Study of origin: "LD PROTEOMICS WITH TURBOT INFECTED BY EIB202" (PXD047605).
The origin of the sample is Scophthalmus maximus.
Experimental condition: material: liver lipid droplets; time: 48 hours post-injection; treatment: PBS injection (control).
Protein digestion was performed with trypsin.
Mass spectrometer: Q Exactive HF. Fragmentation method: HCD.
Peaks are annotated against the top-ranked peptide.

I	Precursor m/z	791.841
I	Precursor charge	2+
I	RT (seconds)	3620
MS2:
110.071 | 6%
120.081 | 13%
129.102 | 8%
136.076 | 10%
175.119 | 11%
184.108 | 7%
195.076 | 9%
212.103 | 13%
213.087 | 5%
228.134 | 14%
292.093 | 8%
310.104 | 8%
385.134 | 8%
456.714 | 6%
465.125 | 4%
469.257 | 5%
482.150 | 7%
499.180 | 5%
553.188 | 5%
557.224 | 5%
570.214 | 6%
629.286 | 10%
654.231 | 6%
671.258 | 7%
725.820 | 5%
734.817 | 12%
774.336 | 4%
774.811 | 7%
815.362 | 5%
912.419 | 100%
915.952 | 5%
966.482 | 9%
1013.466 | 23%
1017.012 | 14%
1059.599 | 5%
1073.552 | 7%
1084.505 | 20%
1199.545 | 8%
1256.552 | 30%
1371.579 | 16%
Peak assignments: {"Imm-F": 120.081, "y1": 175.119, "a2": 184.108, "b2-NH3": 195.076, "b2": 212.103, "internal-PD": 213.087, "b3-NH3": 310.104, "internal-PDGD": 385.134, "y6 2+": 456.714, "y3": 469.257, "b5-NH3": 482.150, "b5": 499.180, "b6-NH3": 553.188, "internal-PDGDAT": 557.224, "b6": 570.214, "y4": 629.286, "b7-NH3": 654.231, "b7": 671.258, "y12-H2O 2+": 725.820, "y12 2+": 734.817, "y5": 815.362, "y6": 912.419, "y7": 1013.466, "y8": 1084.505, "y9": 1199.545, "y10": 1256.552, "y11": 1371.579}
What it could be:
* NPDGDATPWC[+57.0215]FFR	very high, 99%
Modified residues: carbamidomethylation on C10; Calculated mass: 1581.6671 Da; Share of listed intensity explained: 78%; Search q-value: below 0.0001; Measured neutral mass: 1581.667 Da; Stretches of unproven order: none